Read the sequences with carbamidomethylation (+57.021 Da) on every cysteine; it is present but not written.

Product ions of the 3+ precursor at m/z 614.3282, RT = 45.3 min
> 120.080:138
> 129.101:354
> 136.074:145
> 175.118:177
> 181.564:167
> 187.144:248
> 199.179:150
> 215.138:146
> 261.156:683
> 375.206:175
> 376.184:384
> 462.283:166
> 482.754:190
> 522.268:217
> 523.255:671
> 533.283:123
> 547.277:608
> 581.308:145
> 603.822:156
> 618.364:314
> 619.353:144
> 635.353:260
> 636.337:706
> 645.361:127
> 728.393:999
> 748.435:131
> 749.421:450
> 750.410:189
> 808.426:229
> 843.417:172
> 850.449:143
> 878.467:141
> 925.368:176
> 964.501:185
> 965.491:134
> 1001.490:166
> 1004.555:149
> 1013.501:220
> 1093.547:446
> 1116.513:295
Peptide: KPVHGVMTNEIIFNNK
Est. probability: 99%
Modifications: none | Elemental formula: C82H133N23O23S | Monoisotopic mass: 1839.9665 Da | Error: -2.0 ppm | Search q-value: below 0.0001 | Organism: Homo sapiens | Observed mass: 1839.963 Da | Stretches of unproven order: K1-P2, V3-H4, G5-V6, F13-N14, N15-K16
What each peak is:
* 120.080 = Imm-F
* 129.101 = y1-H2O
* 261.156 = y2
* 375.206 = b7 2+
* 462.283 = b4
* 482.754 = b9 2+
* 522.268 = y4
* 547.277 = b10 2+
* 603.822 = b11 2+
* 618.364 = b6
* 635.353 = y5
* 748.435 = y6
* 749.421 = b7
* 808.426 = y14 2+
* 850.449 = b8
* 964.501 = b9
* 1093.547 = b10

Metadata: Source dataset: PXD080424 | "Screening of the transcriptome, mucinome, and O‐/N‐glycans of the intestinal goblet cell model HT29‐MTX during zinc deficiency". Sample: Homo sapiens. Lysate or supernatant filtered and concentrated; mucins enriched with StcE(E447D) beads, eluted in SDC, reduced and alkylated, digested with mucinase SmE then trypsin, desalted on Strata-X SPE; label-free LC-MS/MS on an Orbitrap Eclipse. The protein sample was treated with trypsin for digestion. Instrument = Orbitrap Eclipse; fragmentation = HCD.